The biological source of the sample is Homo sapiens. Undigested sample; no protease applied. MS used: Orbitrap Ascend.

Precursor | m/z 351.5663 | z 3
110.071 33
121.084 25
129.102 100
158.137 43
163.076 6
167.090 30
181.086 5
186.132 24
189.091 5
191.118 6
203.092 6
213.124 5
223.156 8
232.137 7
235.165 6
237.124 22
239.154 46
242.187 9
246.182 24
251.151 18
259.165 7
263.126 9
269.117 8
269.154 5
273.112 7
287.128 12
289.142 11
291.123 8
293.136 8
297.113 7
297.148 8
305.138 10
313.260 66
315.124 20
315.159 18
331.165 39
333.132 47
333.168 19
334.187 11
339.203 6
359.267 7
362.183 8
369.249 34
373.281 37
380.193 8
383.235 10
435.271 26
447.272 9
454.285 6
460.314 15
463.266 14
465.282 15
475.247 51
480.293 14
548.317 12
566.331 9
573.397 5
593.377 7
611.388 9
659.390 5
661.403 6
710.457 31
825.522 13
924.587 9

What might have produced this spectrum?
KTIHLTLKV (confident)

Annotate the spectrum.
110.071 -> H immonium; 213.124 -> b2-17; 232.137 -> b4-17^2; 246.182 -> y2; 339.203 -> b6-17^2; 359.267 -> y3; 454.285 -> y8-17^2; 460.314 -> y4; 463.266 -> b4-17; 480.293 -> b4; 573.397 -> y5; 593.377 -> b5; 710.457 -> y6; 924.587 -> y8

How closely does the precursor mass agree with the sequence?
Compared with the calculated m/z (351.5657), the error amounts to +1.6 ppm.

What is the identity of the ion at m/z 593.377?
The peak at m/z 593.377 is the ion b5, which here means the first 5 residues (KTIHL), charge 1+.

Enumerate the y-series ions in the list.
y2, y3, y4, y5, y6 and y8.

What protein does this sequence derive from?
Ubiquitin D (UBD, O15205), residues 72 to 80.